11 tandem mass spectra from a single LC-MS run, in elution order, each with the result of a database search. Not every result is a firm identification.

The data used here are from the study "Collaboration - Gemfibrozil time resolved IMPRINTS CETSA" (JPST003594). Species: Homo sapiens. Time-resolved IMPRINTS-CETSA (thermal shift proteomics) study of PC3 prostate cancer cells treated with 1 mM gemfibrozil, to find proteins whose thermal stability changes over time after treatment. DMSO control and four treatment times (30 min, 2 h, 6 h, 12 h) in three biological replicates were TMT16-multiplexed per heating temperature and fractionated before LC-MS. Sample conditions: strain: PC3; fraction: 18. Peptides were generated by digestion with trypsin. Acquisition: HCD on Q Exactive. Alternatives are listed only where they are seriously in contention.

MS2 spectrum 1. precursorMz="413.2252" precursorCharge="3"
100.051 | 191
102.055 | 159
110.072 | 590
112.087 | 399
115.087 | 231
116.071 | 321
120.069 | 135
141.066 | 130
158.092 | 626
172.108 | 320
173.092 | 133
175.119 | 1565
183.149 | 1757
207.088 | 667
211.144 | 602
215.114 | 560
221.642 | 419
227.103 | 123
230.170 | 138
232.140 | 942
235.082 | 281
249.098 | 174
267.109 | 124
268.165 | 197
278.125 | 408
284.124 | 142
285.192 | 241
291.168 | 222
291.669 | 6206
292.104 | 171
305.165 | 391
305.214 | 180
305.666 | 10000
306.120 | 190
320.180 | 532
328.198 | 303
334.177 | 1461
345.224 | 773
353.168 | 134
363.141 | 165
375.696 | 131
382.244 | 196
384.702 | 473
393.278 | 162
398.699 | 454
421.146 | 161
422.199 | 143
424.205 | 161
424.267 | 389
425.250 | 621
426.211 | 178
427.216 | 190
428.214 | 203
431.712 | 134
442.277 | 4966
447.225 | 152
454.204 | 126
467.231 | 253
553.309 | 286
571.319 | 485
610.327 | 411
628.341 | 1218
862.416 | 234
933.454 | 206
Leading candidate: (+304.21)-AD(-18.01)HGEPIGR
Reliability: 0.90
Could also be: none in contention
Monoisotopic mass: 1236.6536 Da; Bond coverage: 7 of 8
Annotation: y1 = 175.12, y2 = 232.14, y3 = 345.22, y4 = 442.28, y4^2+ = 221.64, y5 = 571.32, y6 = 628.34, y8 = 862.42, y8^2+ = 431.71, b3 = 610.33, b3^2+ = 305.67, b4^2+ = 334.18, b5^2+ = 398.70, b6^2+ = 447.23, y1-NH3 = 158.09, y2-NH3 = 215.11, y3-NH3 = 328.20, y4-H2O = 424.27, y4-NH3 = 425.25, y5-H2O = 553.31, PI-CO internal = 183.15, D(-18.01)H-CO internal = 207.09, PI internal = 211.14, EP internal = 227.10, D(-18.01)H internal = 235.08, PIG internal = 268.17, GEP internal = 284.12, D(-18.01)HG internal = 292.10, D(-18.01)HGE internal = 421.15, imm. E = 102.06, imm. H = 110.07, imm. R-NH3 = 112.09, intact tag = 305.21

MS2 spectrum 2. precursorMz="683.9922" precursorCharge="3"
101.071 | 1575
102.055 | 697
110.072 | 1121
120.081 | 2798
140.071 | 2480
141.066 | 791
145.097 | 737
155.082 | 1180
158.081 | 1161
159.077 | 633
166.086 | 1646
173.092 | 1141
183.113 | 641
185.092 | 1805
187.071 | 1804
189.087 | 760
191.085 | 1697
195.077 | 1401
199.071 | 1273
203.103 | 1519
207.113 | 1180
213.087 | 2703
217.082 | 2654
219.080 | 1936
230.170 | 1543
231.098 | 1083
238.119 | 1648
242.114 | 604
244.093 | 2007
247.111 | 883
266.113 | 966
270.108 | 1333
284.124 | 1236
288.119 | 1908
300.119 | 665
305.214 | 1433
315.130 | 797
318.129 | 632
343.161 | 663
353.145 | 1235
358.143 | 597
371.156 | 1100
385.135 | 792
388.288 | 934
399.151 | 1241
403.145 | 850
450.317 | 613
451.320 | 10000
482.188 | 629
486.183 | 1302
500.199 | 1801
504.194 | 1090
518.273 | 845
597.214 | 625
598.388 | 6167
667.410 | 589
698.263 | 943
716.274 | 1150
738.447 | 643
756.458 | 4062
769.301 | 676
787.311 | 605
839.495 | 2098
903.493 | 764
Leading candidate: ETADTDTADQVM(+15.99)ASFK(+304.21)
Reliability: 0.90
Could also be: none in contention
Monoisotopic mass: 2048.9533 Da; Bond coverage: 5 of 15
Annotation: y1 = 451.32, y2 = 598.39, y4 = 756.46, y5 = 903.49, b2 = 231.10, y3-H2O = 667.41, y4-H2O = 738.45, y5-CH4SO = 839.50, b2-H2O = 213.09, b3-H2O = 284.12, b4-H2O = 399.15, b5-H2O = 500.20, b7-H2O = 716.27, b8-H2O = 787.31, a1 = 102.06, a2 = 203.10, TAD-H2O internal = 270.11, TAD internal = 288.12, TDT-H2O internal = 300.12, ADQ internal = 315.13, TDT internal = 318.13, DQV internal = 343.16, ADTD internal = 403.15, imm. Q = 101.07, imm. F = 120.08, intact tag = 305.21

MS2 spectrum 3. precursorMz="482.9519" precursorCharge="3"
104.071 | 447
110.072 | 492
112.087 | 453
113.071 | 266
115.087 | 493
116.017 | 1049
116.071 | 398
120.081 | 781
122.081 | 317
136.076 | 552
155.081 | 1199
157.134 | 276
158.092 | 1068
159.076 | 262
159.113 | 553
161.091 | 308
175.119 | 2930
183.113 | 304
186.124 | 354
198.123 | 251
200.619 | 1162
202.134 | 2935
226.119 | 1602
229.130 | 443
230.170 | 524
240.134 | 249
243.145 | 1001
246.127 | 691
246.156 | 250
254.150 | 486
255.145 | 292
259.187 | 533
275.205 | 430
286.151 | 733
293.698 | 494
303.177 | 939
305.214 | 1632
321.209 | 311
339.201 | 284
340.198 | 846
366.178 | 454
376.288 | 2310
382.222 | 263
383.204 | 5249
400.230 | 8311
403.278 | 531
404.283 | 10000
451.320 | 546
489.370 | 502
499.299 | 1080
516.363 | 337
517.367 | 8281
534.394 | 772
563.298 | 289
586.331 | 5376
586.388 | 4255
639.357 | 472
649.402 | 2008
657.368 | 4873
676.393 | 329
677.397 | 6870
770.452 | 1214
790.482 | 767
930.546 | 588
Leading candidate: (+304.21)-VLC(+57.02)IASVPGAR
Reliability: 0.99
Could also be: none in contention
Monoisotopic mass: 1445.8349 Da; Bond coverage: 10 of 10; Specificity: one end was not made by the enzyme
Annotation: y1 = 175.12, y2 = 246.16, y3 = 303.18, y4 = 400.23, y4^2+ = 200.62, y5 = 499.30, y6 = 586.33, y7 = 657.37, y8 = 770.45, b1 = 404.28, b2 = 517.37, b3 = 677.40, b4 = 790.48, y1-NH3 = 158.09, y2-NH3 = 229.13, y3-NH3 = 286.15, y4-H2O = 382.22, y4-NH3 = 383.20, y7-H2O = 639.36, b6-H2O = 930.55, a1 = 376.29, a2 = 489.37, a3 = 649.40, PG internal = 155.08, AS internal = 159.08, PGA internal = 226.12, VPG internal = 254.15, imm. R-NH3 = 112.09, intact tag = 305.21

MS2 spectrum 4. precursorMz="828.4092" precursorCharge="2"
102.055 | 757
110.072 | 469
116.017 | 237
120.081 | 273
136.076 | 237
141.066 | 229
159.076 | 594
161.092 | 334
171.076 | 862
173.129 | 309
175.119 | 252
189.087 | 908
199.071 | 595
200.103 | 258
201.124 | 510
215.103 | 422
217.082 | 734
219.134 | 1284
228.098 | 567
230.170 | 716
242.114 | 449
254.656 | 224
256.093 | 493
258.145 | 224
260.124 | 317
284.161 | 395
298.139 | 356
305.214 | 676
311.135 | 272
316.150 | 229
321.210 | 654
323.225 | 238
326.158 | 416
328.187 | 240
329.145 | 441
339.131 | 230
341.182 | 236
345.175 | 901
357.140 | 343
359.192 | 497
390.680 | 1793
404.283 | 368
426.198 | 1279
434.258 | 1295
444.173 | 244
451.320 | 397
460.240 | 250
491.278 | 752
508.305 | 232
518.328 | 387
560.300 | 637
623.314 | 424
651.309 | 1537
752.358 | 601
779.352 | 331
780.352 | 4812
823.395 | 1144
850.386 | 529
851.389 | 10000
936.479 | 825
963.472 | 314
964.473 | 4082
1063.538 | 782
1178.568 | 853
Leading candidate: (+304.21)-EGC(+57.02)EAIVDTGTSL
Reliability: 0.99
Could also be: none in contention
Monoisotopic mass: 1654.8045 Da; Bond coverage: 9 of 12; Specificity: one end was not made by the enzyme
Annotation: y2 = 219.13, b1 = 434.26, b2 = 491.28, b3 = 651.31, b4 = 780.35, b5 = 851.39, b6 = 964.47, b7 = 1063.54, b8 = 1178.57, y2-H2O = 201.12, y4-H2O = 359.19, y5-H2O = 460.24, a3 = 623.31, a4 = 752.36, a5 = 823.40, a6 = 936.48, TG-H2O internal = 141.07, TG internal = 159.08, TS-CO internal = 161.09, TS-H2O internal = 171.08, TS internal = 189.09, DT-H2O internal = 199.07, VD internal = 215.10, DT internal = 217.08, TGT-H2O internal = 242.11, TGT internal = 260.12, VDT-H2O internal = 298.14, VDT internal = 316.15, IVD internal = 328.19, imm. E = 102.06, intact tag = 305.21

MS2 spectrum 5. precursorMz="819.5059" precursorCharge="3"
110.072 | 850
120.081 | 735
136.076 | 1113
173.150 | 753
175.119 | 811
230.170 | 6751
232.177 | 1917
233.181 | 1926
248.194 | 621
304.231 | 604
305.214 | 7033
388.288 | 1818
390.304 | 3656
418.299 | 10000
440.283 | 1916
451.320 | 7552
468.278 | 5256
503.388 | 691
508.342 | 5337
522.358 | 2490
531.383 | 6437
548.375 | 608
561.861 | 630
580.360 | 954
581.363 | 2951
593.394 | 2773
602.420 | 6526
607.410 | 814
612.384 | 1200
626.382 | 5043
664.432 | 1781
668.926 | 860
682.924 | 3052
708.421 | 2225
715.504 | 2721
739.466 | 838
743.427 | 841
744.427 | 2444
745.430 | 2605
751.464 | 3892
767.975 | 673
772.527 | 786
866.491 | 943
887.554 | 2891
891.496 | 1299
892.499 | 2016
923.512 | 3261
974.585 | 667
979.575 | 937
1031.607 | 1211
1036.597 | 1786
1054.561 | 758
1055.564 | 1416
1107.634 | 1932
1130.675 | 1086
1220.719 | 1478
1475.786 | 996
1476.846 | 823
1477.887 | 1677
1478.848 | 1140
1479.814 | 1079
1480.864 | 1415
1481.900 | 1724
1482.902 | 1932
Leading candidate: (+304.21)-K(+304.21)QSLGELIGTLN(+0.98)AAK(+304.21)
Reliability: 0.90
Could also be: none in contention
Monoisotopic mass: 2455.4832 Da; Bond coverage: 9 of 14
Annotation: y1 = 451.32, y2 = 522.36, y3 = 593.39, y4 = 708.42, y7 = 979.58, b5^2+ = 561.86, b6^2+ = 626.38, b7^2+ = 682.92, b8^2+ = 739.47, b9^2+ = 767.98, intact tag = 305.21

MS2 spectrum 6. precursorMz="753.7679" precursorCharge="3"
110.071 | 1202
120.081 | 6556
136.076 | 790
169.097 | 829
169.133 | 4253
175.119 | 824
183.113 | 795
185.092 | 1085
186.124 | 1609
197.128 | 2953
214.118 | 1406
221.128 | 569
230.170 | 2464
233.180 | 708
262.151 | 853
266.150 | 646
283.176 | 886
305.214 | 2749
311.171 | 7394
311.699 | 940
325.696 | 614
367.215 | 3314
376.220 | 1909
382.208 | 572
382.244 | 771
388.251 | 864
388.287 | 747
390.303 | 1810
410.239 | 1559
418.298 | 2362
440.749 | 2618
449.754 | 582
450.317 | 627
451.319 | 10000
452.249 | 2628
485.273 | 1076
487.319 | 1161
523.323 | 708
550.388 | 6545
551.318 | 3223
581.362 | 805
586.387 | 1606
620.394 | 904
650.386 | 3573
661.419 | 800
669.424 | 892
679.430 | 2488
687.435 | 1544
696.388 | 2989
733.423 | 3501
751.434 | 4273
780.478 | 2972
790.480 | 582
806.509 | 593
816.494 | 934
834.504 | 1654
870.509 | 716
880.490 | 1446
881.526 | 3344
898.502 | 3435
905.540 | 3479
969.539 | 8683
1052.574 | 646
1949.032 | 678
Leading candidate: (+304.21)-M(+15.99)VVTFAPVNVTTEVK(+304.21)
Reliability: 0.99
Could also be: none in contention
Monoisotopic mass: 2258.2841 Da; Bond coverage: 11 of 14; Specificity: one end was not made by the enzyme
Annotation: y1 = 451.32, y2 = 550.39, y3 = 679.43, y4 = 780.48, y5 = 881.53, b1 = 452.25, b2 = 551.32, b3 = 650.39, b4 = 751.43, b5 = 898.50, b6 = 969.54, y3-H2O = 661.42, b2-CH4SO = 487.32, b3-CH4SO = 586.39, b4-CH4SO = 687.44, b4-H2O = 733.42, b5-CH4SO = 834.50, b5-H2O = 880.49, b6-CH4SO = 905.54, a2 = 523.32, a5 = 870.51, AP internal = 169.10, PV-CO internal = 169.13, VN-CO internal = 186.12, PV internal = 197.13, VN internal = 214.12, PVN internal = 311.17, APVN internal = 382.21, PVNV internal = 410.24, imm. F = 120.08, intact tag = 305.21

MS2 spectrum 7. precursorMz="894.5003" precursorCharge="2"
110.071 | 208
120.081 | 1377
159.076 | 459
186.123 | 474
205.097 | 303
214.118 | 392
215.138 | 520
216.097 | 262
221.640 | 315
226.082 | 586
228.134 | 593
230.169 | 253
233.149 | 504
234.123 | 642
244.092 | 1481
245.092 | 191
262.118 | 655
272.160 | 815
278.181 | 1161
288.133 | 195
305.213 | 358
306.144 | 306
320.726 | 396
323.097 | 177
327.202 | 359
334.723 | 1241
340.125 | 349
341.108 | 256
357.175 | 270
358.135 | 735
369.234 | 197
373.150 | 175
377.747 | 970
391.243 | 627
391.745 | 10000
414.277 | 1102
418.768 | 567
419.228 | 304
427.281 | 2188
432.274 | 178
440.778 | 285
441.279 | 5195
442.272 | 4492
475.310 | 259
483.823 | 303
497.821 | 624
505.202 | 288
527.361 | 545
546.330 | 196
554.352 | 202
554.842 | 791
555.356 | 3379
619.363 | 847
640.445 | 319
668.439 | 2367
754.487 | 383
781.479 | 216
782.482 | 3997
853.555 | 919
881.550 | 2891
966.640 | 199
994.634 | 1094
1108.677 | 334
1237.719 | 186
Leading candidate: (+304.21)-HLLNVINENFGTL
Reliability: 0.99
Could also be: none in contention
Monoisotopic mass: 1786.9902 Da; Bond coverage: 9 of 12; Specificity: one end was not made by the enzyme
Annotation: y2 = 233.15, b1 = 442.27, b2 = 555.36, b3 = 668.44, b4 = 782.48, b5 = 881.55, b6 = 994.63, b6^2+ = 497.82, b7 = 1108.68, b7^2+ = 554.84, b8 = 1237.72, b8^2+ = 619.36, y2-H2O = 215.14, y3-H2O = 272.16, y4-H2O = 419.23, b7-NH3^2+ = 546.33, a1 = 414.28, a2 = 527.36, a3 = 640.45, a4 = 754.49, a5 = 853.56, a6 = 966.64, GT internal = 159.08, NV-CO internal = 186.12, FG internal = 205.10, NV internal = 214.12, NE-CO internal = 216.10, NE-H2O internal = 226.08, LN internal = 228.13, NF-CO internal = 234.12, NE internal = 244.09, NF internal = 262.12, FGT-H2O internal = 288.13, FGT internal = 306.14, LNV internal = 327.20, NEN-H2O internal = 340.13, INE internal = 357.18, NEN internal = 358.14, NENF internal = 505.20, imm. H = 110.07, imm. F = 120.08, intact tag = 305.21

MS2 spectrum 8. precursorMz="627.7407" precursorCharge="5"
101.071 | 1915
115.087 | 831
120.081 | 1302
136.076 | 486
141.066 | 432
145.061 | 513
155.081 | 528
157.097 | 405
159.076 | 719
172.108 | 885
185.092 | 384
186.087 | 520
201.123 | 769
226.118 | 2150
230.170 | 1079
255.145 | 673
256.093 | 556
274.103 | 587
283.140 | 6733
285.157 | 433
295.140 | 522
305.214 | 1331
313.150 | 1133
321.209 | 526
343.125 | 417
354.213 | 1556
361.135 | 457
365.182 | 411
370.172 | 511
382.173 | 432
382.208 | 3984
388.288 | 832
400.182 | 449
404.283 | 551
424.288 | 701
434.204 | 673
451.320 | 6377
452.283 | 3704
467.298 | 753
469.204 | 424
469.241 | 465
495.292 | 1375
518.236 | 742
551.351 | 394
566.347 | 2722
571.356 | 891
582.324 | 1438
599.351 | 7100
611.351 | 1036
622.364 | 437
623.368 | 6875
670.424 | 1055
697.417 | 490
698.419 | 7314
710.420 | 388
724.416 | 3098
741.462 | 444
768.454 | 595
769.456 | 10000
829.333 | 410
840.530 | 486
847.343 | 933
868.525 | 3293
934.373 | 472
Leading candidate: (+304.21)-FFVAVPGQVISPQSSSSGTDLTGDK(+304.21) at M+2
Reliability: 0.90
Could also be: none in contention
Monoisotopic mass: 3131.6636 Da; Bond coverage: 9 of 24
Annotation: y1 = 451.32, y2 = 566.35, y3 = 623.37, y4 = 724.42, b1 = 452.28, b2 = 599.35, b3 = 698.42, b4 = 769.46, b5 = 868.53, a1 = 424.29, a2 = 571.36, a3 = 670.42, a4 = 741.46, a5 = 840.53, GT-H2O internal = 141.07, SG internal = 145.06, PG internal = 155.08, SP-CO internal = 157.10, GT internal = 159.08, SP internal = 185.09, GQ internal = 186.09, IS internal = 201.12, PQ internal = 226.12, GTD-H2O internal = 256.09, GTD internal = 274.10, PGQ internal = 283.14, GQV internal = 285.16, SPQ-H2O internal = 295.14, SPQ internal = 313.15, SGTD internal = 361.14, VPGQ internal = 382.21, SPQS internal = 400.18, PGQVI internal = 495.29, PGQVIS internal = 582.32, imm. Q = 101.07, imm. F = 120.08, intact tag = 305.21

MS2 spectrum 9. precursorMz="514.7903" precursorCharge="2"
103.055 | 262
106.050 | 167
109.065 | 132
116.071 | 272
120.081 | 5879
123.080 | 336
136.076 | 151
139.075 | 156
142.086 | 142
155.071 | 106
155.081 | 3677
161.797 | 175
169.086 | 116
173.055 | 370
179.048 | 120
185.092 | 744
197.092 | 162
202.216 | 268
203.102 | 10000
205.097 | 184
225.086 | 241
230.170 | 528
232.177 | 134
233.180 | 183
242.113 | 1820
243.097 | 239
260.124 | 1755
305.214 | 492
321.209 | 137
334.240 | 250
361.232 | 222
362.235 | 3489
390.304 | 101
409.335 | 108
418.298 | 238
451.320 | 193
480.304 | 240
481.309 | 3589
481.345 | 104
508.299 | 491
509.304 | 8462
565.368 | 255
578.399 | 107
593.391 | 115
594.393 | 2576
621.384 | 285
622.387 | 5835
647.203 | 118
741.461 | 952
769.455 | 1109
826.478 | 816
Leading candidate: (+304.21)-GFLFGPS
Reliability: 0.98
Could also be: none in contention
Monoisotopic mass: 1027.5663 Da; Bond coverage: 6 of 6; Specificity: one end was not made by the enzyme
Annotation: y1 = 106.05, y2 = 203.10, y3 = 260.12, b1 = 362.24, b2 = 509.30, b3 = 622.39, b4 = 769.46, b5 = 826.48, y2-H2O = 185.09, y3-H2O = 242.11, a1 = 334.24, a2 = 481.31, a3 = 594.39, a4 = 741.46, GP internal = 155.08, FG internal = 205.10, imm. F = 120.08, intact tag = 305.21

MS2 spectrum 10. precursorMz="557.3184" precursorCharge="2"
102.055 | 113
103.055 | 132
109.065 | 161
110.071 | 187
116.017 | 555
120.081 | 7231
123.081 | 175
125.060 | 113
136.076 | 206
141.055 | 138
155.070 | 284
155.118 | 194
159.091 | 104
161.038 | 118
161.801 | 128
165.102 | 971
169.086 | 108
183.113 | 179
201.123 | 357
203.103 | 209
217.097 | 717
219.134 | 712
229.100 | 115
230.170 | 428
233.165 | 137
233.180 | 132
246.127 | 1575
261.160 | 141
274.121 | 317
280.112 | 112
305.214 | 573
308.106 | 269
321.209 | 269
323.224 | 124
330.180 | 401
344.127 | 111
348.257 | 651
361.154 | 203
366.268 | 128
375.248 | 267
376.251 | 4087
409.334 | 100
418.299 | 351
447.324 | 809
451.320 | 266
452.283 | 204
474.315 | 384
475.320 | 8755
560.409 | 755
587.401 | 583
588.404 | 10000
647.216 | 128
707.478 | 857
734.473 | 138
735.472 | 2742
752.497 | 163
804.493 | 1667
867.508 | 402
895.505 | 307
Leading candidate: (+304.21)-AVLFC(+57.02)LS
Reliability: 0.55
Could also be: (+304.21)-AVIFC(+57.02)LS 0.30; anything else 0.15
The sequence fits with Ile and with Leu.
Annotation under the best match: y2 = 219.13, b1 = 376.25, b2 = 475.32, b3 = 588.40, b4 = 735.47, b5 = 895.51, y2-H2O = 201.12, y3-H2O = 361.15, a1 = 348.26, a2 = 447.32, a3 = 560.41, a4 = 707.48, a5 = 867.51, LF-CO internal = 233.17, C(+57.02)L-CO internal = 246.13, LF internal = 261.16, C(+57.02)L internal = 274.12, FC(+57.02)-CO internal = 280.11, FC(+57.02) internal = 308.11, imm. F = 120.08, intact tag = 305.21

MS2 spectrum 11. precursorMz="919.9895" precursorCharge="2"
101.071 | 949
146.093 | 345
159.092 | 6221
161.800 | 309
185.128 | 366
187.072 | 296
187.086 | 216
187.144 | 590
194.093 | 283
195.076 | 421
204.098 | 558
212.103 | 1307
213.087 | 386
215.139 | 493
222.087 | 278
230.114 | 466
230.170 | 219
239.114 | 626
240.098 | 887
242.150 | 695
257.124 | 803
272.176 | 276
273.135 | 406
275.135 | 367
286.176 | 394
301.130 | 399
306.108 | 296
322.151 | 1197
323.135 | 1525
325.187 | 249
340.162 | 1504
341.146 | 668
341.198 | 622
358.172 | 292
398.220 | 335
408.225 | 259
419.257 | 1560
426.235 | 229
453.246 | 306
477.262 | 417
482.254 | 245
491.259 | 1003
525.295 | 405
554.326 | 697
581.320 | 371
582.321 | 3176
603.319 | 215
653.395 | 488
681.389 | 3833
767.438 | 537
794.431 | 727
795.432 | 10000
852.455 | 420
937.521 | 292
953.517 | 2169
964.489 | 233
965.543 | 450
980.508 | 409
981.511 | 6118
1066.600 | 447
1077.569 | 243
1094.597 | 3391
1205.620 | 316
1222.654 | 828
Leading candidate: (+304.21)-NYVNWIQQTIAAN
Reliability: 0.99
Could also be: none in contention
Monoisotopic mass: 1837.9647 Da; Bond coverage: 9 of 12; Specificity: one end was not made by the enzyme
Annotation: y2 = 204.10, y3 = 275.14, b1 = 419.26, b2 = 582.32, b3 = 681.39, b4 = 795.43, b5 = 981.51, b6 = 1094.60, b7 = 1222.65, y2-NH3 = 187.07, y3-H2O = 257.12, b5-NH3 = 964.49, b6-NH3 = 1077.57, b7-NH3 = 1205.62, a2 = 554.33, a3 = 653.40, a4 = 767.44, a5 = 953.52, a6 = 1066.60, IA internal = 185.13, TI-CO internal = 187.14, QT-H2O internal = 212.10, TI internal = 215.14, QT internal = 230.11, IQ internal = 242.15, NW-CO internal = 273.14, TIA internal = 286.18, NW internal = 301.13, QQT-H2O internal = 340.16, QQT internal = 358.17, imm. Q = 101.07, imm. W = 159.09